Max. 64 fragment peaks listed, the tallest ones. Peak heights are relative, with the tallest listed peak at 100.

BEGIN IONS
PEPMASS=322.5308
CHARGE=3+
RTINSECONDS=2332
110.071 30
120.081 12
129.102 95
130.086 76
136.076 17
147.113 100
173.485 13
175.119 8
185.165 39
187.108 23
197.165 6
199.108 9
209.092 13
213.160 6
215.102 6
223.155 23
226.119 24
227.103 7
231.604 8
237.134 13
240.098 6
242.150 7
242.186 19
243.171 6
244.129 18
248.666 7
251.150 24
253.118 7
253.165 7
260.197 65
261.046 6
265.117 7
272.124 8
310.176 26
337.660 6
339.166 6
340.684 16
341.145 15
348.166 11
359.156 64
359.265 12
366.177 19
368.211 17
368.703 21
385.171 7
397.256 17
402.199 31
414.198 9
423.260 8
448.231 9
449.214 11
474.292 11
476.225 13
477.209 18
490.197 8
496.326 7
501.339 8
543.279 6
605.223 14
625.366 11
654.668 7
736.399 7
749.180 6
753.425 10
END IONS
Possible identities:
1) VIQEVHIK (prob. 0.99)
Mods: none
Precursor mass error: +0.0 ppm
Matched intensity: 49%
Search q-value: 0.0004
From protein: Calcineurin-like phosphoesterase domain-containing protein (CHLRE_03g152900v5, A0A2K3DVT9)
Species: Chlamydomonas reinhardtii
Neutral mass: 964.571 Da
Ions assigned: imm H 110.07, y1-H2O+ 129.10, y1-NH3+ 130.09, y1+ 147.11, a2+ 185.17, b2+ 213.16, y2-H2O+ 242.19, y2-NH3+ 243.17, y4++ 248.67, y2+ 260.20, EVH-H2O internal 348.17, EVH internal 366.18, y6-H2O++ 368.21, y6-NH3++ 368.70, y3+ 397.26, y4+ 496.33, y5+ 625.37, y6-NH3+ 736.40, y6+ 753.43
Probably co-isolated: DKDMDVLK [z=3] - b2+ 244.13, b3+ 359.16, y3+ 359.27, y4+ 474.29, b4+ 490.20, b5+ 605.22

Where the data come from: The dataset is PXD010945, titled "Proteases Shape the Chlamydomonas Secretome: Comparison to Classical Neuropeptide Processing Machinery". The sample analysed here came from Chlamydomonas reinhardtii. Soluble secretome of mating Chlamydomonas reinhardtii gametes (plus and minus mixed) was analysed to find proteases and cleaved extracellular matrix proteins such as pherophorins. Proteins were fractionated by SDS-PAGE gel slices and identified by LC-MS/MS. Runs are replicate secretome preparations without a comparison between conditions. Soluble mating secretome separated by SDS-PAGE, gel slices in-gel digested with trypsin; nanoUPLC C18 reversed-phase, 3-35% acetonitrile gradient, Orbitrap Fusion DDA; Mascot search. Sample details: material: soluble secretome of mating gametes; extract: SDS-PAGE gel slice, tryptic digest. Digestion: trypsin. Spectra were acquired on Orbitrap Fusion.